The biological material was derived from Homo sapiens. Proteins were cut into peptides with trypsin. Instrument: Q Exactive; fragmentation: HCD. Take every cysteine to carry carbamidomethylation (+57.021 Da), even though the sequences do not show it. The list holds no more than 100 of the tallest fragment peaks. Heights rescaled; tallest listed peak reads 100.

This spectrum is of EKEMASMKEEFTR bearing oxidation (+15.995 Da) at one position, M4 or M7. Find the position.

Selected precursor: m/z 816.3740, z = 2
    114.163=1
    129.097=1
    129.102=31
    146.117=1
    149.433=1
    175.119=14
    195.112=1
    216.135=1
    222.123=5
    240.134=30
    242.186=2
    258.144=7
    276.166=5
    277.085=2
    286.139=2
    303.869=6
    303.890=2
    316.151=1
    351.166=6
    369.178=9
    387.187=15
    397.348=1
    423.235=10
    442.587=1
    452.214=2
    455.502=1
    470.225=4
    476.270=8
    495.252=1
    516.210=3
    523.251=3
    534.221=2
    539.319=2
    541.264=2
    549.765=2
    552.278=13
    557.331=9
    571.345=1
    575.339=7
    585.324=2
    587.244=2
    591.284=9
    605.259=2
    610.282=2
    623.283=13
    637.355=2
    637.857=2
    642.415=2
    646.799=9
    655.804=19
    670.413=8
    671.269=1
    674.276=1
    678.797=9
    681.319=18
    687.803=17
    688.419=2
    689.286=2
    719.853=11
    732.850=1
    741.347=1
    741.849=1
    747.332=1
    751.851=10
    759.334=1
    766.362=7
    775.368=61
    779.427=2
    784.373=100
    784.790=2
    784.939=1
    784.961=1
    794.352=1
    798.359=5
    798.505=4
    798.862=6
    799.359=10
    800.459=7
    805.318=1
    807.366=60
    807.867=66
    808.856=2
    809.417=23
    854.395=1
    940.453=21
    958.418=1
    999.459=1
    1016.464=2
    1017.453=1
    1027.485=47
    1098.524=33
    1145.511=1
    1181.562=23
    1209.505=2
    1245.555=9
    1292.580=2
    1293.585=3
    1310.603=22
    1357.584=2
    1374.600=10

The site is M4, that is, EKEM[Oxidation]ASMKEEFTR. M4 fits y7 at 940.453, y8 at 1027.485 and y9 at 1098.524; the alternative, M7, fails to.

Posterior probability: 99%
Annotated peaks: 175.119 (y1) | 240.134 (b2-H2O) | 258.144 (b2) | 276.166 (y2) | 277.085 (internal-EM[Oxidation]) | 369.178 (b3-H2O) | 387.187 (b3) | 423.235 (y3) | 470.225 (b4-CH4SO) | 516.210 (b4-H2O) | 534.221 (b4) | 541.264 (b5-CH4SO) | 549.765 (y9^2) | 552.278 (y4) | 587.244 (b5-H2O) | 591.284 (y10-CH4SO^2) | 605.259 (b5) | 623.283 (y10^2) | 655.804 (y11-CH4SO^2) | 674.276 (b6-H2O) | 678.797 (b11^2) | 681.319 (y5) | 687.803 (y11^2) | 719.853 (y12-CH4SO^2) | 751.851 (y12^2) | 759.334 (b7-CH4SO) | 784.373 (parent-CH4SO^2) | 805.318 (b7-H2O) | 807.366 (parent-H2O^2) | 807.867 (parent-H2O^2 iso1) | 809.417 (y6) | 940.453 (y7) | 1016.464 (b9-CH4SO) | 1027.485 (y8) | 1098.524 (y9) | 1145.511 (b10-CH4SO) | 1181.562 (y10-CH4SO) | 1209.505 (b10) | 1245.555 (y10) | 1292.580 (b11-CH4SO) | 1293.585 (b11-CH4SO iso1) | 1310.603 (y11-CH4SO) | 1357.584 (y11-NH3) | 1374.600 (y11)